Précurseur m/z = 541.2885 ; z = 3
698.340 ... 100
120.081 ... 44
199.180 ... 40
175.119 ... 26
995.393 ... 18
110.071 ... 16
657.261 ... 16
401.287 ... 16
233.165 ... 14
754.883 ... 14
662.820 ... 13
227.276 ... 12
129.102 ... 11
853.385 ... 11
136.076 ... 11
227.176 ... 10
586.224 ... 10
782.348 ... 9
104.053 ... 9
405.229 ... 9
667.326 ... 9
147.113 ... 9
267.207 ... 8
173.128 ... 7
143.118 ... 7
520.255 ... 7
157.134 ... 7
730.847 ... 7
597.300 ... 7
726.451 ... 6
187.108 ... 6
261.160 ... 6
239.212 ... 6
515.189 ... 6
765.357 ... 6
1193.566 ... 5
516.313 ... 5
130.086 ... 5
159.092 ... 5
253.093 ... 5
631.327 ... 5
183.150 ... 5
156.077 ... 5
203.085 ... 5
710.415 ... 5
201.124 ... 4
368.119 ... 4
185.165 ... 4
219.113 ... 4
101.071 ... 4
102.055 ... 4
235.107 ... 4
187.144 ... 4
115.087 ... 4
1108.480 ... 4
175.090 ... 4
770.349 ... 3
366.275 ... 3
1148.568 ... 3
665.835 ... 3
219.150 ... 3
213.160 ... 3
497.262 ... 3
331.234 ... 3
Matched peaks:
104.053 immonium M
175.119 y1
199.180 a2
227.176 b2
401.287 y3
516.313 y4
597.300 y10++
662.820 y11++
698.340 y12++
726.451 y6
754.883 y13++
765.357 b7
Candidate peptides:
1. LIAMAENMPIDILR with a sodium ion in place of a proton (+21.982 Da) (unlocalised), 90%

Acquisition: Enzymatic digestion was performed using trypsin. Fragmented by HCD.